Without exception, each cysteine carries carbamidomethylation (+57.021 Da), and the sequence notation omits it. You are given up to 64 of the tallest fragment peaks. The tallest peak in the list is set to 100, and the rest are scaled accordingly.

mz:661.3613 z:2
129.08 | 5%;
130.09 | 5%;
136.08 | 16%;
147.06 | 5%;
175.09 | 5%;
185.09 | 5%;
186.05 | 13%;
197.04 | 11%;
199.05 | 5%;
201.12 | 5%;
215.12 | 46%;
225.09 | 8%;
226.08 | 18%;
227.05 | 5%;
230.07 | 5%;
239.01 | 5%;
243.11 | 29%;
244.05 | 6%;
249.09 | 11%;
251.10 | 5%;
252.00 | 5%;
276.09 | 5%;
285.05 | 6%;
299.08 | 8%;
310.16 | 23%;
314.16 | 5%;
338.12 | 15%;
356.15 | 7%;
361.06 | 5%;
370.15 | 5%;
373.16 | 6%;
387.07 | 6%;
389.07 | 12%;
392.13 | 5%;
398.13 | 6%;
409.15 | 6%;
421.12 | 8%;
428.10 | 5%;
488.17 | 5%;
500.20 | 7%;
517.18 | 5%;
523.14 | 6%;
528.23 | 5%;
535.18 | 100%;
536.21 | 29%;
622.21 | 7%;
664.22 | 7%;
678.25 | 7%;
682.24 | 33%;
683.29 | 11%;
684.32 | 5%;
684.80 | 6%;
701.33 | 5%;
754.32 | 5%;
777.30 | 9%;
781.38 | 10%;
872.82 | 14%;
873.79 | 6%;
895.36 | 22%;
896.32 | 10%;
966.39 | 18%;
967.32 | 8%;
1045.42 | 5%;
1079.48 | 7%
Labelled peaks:
129.08: y1-H2O
136.08: immonium Y
147.06: y1
215.12: a2
225.09: b2-H2O
243.11: b2
310.16: y2
338.12: b3-H2O
356.15: b3
409.15: b4-H2O
421.12: y3-NH3
517.18: y4-H2O
523.14: b5-H2O
535.18: y4
536.21: y4 iso1
622.21: b6-H2O
664.22: y5-H2O
682.24: y5
683.29: y5 iso1
781.38: y6
895.36: y7
896.32: y7 iso1
966.39: y8
967.32: y8 iso1
1079.48: y9
Leading candidate: ELLANVFPQYK
Estimated probability: 99%
Modifications: none | Calculated mass: 1320.7078 Da | Cleavages seen: 8 of 10 | Source protein: Lysozyme (Tery_4180, Q10X39) | Protein's organism: Trichodesmium erythraeum | Measured neutral mass: 1320.708 Da | Order not fixed by the main ion series: E1-L2, P8-Q9

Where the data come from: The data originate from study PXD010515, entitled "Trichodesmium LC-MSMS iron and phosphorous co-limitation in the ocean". The sample originates from Trichodesmium erythraeum IMS101. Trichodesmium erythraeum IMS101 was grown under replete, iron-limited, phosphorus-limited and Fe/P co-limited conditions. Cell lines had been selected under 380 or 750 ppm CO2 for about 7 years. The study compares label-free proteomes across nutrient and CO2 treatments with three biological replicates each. Conditions of this sample: strain: IMS101. Proteins were subjected to digestion with trypsin. Instrument of acquisition: Orbitrap Fusion. MS2 resolution: low (0.5 m/z tolerance).